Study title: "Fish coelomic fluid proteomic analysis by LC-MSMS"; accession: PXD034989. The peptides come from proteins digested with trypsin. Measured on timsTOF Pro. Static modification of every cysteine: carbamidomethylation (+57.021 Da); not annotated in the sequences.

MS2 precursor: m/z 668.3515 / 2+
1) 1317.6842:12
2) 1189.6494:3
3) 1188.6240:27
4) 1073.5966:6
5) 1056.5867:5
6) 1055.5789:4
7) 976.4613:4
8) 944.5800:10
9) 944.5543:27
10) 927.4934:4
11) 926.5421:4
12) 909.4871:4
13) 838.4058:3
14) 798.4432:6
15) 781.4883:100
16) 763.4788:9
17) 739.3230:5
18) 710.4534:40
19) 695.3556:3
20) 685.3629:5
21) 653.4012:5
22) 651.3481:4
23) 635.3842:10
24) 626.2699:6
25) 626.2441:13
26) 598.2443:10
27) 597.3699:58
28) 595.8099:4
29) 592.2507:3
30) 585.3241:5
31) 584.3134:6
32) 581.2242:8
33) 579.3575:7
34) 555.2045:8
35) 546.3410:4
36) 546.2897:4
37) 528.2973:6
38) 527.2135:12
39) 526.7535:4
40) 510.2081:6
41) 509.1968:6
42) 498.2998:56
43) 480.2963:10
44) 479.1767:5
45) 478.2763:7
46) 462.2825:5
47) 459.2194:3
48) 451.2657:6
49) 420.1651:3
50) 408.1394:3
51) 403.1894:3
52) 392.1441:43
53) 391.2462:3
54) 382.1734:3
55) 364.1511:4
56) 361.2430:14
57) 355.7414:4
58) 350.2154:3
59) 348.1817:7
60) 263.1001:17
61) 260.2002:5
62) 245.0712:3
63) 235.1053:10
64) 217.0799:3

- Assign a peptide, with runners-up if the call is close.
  {"FDEYAIVHTIK": "very strong, 99%"}

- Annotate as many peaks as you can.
  a2 235.1053
y2 260.2002
b2 263.1001
int(IVH) 350.2154
y3 361.2430
a3 364.1511
y7²⁺ 391.2462
b3 392.1441
int(DEY) 408.1394
int(IVHT) 451.2657
int(DEYA) 479.1767
y4-H2O 480.2963
y4 498.2998
a4 527.2135
y9-H2O²⁺ 528.2973
b4 555.2045
y5-H2O 579.3575
y5 597.3699
a5 598.2443
b5 626.2441
y6 710.4534
b6 739.3230
y7-H2O 763.4788
y7 781.4883
b7 838.4058
y8-H2O 926.5421
y8 944.5543
y9-H2O 1055.5789
y9-H2O isotope 1056.5867
y9 1073.5966
y10 1188.6240

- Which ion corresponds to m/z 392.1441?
  The signal at m/z 392.1441 is annotated b3: the first 3 residues (FDE), charge 1+.

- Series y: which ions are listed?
  y2, y3, y4, y5, y6, y7, y8, y9 and y10.

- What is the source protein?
  Gsp-21 protein (gsp-21, D6RU90, Carassius auratus), residues 121 to 131; it is shared, with other genes numbering 2.